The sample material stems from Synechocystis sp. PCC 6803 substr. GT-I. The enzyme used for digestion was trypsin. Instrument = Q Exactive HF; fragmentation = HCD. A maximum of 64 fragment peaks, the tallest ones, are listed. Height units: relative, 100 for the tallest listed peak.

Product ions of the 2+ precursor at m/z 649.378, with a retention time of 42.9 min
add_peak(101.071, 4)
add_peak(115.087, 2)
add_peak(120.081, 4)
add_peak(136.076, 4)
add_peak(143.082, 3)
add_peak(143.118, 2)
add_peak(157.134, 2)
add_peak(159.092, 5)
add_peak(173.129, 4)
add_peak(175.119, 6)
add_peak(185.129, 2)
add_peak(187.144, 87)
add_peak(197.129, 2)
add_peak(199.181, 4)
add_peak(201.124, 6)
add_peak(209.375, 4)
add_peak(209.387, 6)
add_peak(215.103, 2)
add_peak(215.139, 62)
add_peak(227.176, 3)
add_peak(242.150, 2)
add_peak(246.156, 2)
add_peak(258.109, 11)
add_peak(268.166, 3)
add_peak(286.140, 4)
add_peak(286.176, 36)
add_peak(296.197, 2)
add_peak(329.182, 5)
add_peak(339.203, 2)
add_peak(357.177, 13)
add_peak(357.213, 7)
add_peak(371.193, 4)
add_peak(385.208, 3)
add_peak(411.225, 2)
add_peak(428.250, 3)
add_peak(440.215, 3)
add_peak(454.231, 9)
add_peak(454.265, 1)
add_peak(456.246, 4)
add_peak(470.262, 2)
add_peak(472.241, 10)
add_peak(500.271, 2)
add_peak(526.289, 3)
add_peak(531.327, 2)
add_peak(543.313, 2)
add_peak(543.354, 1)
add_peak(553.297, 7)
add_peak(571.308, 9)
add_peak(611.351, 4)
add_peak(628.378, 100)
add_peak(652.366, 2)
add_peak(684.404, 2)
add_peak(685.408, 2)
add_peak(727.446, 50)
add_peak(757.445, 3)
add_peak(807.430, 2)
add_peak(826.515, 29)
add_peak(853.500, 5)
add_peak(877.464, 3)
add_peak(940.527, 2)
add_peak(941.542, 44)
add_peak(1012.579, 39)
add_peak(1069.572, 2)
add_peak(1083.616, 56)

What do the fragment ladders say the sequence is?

Charge 2+ and m/z 649.378 put the neutral mass of the precursor at 1296.741 Da.

y ladder, starting at 19.018 for water plus a proton, read from the C-terminus:
y1 175.119: +156.101 = R
y2 246.156: +71.037 = A
y 531.327: +285.171 = a gap (residues unknown)
y 628.378: +97.051 = P
y 727.446: +99.068 = V
y 826.515: +99.069 = V
y 941.542: +115.027 = D
y 1012.579: +71.037 = A
y 1083.616: +71.037 = A
Subtract the last y ion from the whole peptide (MH+): 214.13 = tentatively L/I + T, order unknown

In the b series, reading runs from the N-terminus and begins at a proton (1.007):
b2 215.139: +214.132 = tentatively L/I + T, order unknown
b3 286.176: +71.037 = A
b4 357.213: +71.037 = A
b5 472.241: +115.028 = D
b6 571.308: +99.067 = V

These steps get as far as [gap 214.132]AADVVP[gap 285.171]AR, leaving the gaps open.

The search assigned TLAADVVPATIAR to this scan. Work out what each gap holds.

The gap of 214.132 is TL, calculated 214.132.
The gap of 285.171 is ATI, calculated 285.169.
The whole peptide comes to 1296.740 Da, against 1296.741 measured.

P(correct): 0.99
Ions assigned: y1 (175.12); y2 (246.16); y5 (531.33); y6 (628.38); y7 (727.45); y8 (826.52); y9 (941.54); y10 (1012.58); y11 (1083.62); b2 (215.14); b3 (286.18); b4 (357.21); b5 (472.24); b6 (571.31); y6-17 (611.35); b2-18 (197.13); b3-18 (268.17); b4-18 (339.20); b5-18 (454.23); b6-18 (553.30); b7-18 (652.37); a2 (187.14); a6 (543.31); AA-28 internal (115.09); AA internal (143.08); LA-28 internal (157.13); LA internal (185.13); DV internal (215.10); AAD internal (258.11); ADV internal (286.14); VVP internal (296.20); AADV internal (357.18); LAAD internal (371.19); ADVV internal (385.21); DVVP internal (411.23); PATIA internal (454.27)